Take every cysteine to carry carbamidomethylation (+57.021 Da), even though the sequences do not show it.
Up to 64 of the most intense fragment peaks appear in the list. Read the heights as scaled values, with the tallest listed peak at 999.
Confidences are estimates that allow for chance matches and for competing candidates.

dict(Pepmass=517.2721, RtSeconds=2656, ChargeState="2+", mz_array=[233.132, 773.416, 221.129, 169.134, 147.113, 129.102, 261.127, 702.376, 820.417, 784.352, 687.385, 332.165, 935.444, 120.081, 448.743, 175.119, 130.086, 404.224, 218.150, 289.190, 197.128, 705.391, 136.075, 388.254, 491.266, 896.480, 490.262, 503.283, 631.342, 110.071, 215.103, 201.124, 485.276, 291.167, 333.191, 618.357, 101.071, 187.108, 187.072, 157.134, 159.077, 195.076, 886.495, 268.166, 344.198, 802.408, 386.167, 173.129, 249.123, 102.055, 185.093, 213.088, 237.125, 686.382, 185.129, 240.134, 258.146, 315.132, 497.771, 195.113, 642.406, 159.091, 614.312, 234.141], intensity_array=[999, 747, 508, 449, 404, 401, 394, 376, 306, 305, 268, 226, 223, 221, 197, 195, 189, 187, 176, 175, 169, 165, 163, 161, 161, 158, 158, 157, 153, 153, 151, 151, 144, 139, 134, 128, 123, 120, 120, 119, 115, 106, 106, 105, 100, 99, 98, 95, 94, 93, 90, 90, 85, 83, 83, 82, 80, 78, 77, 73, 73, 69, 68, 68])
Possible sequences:
1) M[Oxidation]LAAQDVAAK: secure
Modified residues: oxidation on M1
Chemical formula: C43H76N12O15S
Calculated mass: 1032.5274 Da
Cleavages seen: 9 of 9
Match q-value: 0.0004
Source protein: Small ribosomal subunit protein uS11 (RPS14B, A0A1D8PDT3)
Protein positions: 56-65
Neutral mass: 1032.530 Da
Order not fixed by the main ion series: none
Ions assigned:
* 233.132 = a2
* 773.416 = y8
* 147.113 = y1
* 129.102 = y1-H2O
* 261.127 = b2
* 702.376 = y7
* 332.165 = b3
* 130.086 = y1-NH3
* 218.150 = y2
* 289.190 = y3
* 197.128 = b2-CH4SO
* 388.254 = y4
* 503.283 = y5
* 631.342 = y6
* 201.124 = y2-NH3
* 485.276 = y5-H2O
* 101.071 = immonium Q
* 886.495 = y9
* 268.166 = b3-CH4SO
* 386.167 = internal-AAQD
* 315.132 = internal-AQD
* 614.312 = y6-NH3

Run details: The protein sample was treated with trypsin for digestion. The fragments were produced by HCD.